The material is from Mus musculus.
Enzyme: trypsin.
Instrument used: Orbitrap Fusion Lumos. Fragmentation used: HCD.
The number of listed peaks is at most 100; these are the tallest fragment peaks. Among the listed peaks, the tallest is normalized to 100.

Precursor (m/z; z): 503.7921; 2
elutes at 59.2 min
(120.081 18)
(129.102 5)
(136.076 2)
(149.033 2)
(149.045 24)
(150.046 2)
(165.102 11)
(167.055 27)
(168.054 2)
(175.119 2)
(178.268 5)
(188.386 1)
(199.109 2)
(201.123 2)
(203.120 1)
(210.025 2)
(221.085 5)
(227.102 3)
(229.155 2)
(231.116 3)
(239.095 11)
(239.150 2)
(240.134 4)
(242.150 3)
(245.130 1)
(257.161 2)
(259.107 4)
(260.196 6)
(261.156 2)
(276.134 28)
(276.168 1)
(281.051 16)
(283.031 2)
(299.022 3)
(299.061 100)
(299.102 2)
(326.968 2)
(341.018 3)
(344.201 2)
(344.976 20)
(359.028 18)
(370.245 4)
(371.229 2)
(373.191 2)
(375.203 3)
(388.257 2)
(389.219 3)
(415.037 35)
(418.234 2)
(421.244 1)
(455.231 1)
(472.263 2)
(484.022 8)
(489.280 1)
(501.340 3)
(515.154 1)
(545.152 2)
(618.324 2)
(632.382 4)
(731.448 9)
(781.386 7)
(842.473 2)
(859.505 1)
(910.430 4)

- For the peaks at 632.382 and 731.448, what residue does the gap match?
  Gap 99.066: valine (V), residue mass 99.068.

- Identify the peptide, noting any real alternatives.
  FQVMIQKL
Estimated probability: 0.99

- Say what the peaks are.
  260.20 y2 +KL, 388.26 y3 +Q, 501.34 y4 +I, 632.38 y5 +M, 731.45 y6 +V, 859.51 y7 +Q, 276.13 b2 +FQ, 375.20 b3 +V, 370.25 y3-18, 371.23 y3-17, 842.47 y7-17, 259.11 b2-17, 120.08 immonium F

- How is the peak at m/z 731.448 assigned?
  The peak at m/z 731.448 belongs to y6, i.e. the last 6 residues (VMIQKL), charge 1+.